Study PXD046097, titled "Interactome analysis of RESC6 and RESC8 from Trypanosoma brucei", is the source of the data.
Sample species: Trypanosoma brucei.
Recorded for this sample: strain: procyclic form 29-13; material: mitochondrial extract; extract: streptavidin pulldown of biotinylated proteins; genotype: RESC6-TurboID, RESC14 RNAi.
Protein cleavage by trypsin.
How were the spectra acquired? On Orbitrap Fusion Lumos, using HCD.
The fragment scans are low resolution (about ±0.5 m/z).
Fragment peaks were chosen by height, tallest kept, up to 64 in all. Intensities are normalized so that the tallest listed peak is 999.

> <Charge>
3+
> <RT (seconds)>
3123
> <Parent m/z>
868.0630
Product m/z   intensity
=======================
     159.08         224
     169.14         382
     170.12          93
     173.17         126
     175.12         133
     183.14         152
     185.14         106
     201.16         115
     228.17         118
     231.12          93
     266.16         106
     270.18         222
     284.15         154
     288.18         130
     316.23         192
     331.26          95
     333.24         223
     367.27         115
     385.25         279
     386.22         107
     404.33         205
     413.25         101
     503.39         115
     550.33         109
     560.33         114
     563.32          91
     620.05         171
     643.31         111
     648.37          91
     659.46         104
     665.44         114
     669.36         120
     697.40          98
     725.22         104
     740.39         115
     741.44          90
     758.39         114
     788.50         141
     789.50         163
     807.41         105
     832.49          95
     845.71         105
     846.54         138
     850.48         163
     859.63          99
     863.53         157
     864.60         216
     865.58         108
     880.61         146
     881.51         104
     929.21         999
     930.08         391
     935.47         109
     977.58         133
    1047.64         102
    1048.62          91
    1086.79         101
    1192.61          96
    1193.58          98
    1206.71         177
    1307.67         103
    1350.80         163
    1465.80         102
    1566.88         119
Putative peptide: EATEPW[Dioxidation]PPELLDAADKEDQMER, very weak
Neutral mass: 2601.167 Da
Identified fragments: a2 173.17 | y1 175.12 | b2-H2O 183.14 | b2 201.16 | b3-H2O 284.15 | y6^2 404.33 | b4-H2O 413.25 | y4 563.32 | b11^2 648.37 | y6 807.41 | y15^2 880.61 | y16^2 929.21 | y7 935.47 | y18^2 1086.79 | y10 1192.61 | y11 1307.67